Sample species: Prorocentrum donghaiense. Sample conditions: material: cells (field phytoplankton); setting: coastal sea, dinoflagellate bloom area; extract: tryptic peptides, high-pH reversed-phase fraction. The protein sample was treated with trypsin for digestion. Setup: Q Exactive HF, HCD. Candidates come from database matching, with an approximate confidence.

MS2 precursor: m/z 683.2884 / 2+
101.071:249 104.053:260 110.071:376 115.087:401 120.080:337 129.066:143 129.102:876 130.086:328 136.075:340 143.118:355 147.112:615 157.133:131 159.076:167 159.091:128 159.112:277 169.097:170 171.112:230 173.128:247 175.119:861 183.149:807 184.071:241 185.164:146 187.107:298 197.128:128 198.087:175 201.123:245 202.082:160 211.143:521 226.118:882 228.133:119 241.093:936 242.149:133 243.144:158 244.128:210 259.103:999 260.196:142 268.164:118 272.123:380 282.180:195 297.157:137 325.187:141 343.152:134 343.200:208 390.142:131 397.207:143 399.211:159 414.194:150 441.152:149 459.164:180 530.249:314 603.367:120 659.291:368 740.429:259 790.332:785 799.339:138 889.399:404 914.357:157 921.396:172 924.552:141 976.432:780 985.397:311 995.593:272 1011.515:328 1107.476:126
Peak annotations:
- y1 +R, 175.119
- y3 +SH, 399.211
- y4 +M, 530.249
- y5 +E, 659.291
- y6 +M, 790.332
- y7 +V, 889.399
- y8 +S, 976.432
- y9 +M, 1107.476
- b2 +[Carbamyl]-GT, 202.082
- b3 +G, 259.103
- b4 +M, 390.142
- b2-H2O, 184.071
- b3-H2O, 241.093
- b5-H2O, 459.164
- Imm-M, 104.053
- Imm-H, 110.071
Matches:
1) [Carbamyl]-GTGMSVMEMSHR (85%)
Mods: carbamylation on the N-terminus
Molecular formula: C52H88N18O19S3
Calculated monoisotopic mass: 1364.5635 Da
Precursor error: -0.9 ppm
Bond coverage: 9 of 11
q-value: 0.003
Measured neutral mass: 1364.562 Da